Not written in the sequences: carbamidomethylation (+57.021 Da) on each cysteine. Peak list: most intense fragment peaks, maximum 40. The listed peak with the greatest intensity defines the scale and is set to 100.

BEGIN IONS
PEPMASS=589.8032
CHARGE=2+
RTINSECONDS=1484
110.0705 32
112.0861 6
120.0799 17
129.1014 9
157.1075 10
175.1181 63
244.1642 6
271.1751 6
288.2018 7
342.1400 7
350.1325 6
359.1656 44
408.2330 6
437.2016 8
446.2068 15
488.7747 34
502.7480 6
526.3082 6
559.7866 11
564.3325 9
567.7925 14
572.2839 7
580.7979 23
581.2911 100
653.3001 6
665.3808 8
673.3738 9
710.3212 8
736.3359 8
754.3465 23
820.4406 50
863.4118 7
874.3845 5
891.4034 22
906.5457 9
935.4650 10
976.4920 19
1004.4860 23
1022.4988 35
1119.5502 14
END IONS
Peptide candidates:
* RSDFFTHIR (confidence 0.99)
Elemental formula: C53H79N17O14; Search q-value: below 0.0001; Species: Flavobacterium johnsoniae; Measured neutral mass: 1177.592 Da; Order not shown by the fragments: none
Matched peaks:
110.0705  H immonium
112.0861  R-17 immonium
120.0799  F immonium
157.1075  y(1)-18
175.1181  y(1)
271.1751  y(2)-17
288.2018  y(2)
342.1400  b(3)-17
350.1325  SDF internal
359.1656  b(3)
408.2330  y(3)-17
437.2016  b(7)-18^2+
446.2068  b(7)^2+
502.7480  b(8)^2+
526.3082  y(4)
580.7979  p-18^2+
581.2911  p-17^2+
653.3001  b(5)
673.3738  y(5)
736.3359  b(6)-18
754.3465  b(6)
820.4406  y(6)
863.4118  a(7)
874.3845  b(7)-17
891.4034  b(7)
935.4650  y(7)
976.4920  a(8)
1004.4860  b(8)
1022.4988  y(8)

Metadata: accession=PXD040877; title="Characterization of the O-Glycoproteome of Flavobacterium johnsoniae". Sample source (organism): Flavobacterium johnsoniae UW101. Sample conditions: strain: UW101; material: soluble fraction; extract: SDS-PAGE gel bands, trypsin digest. enzyme=trypsin. MS/MS acquired on Orbitrap Fusion Lumos.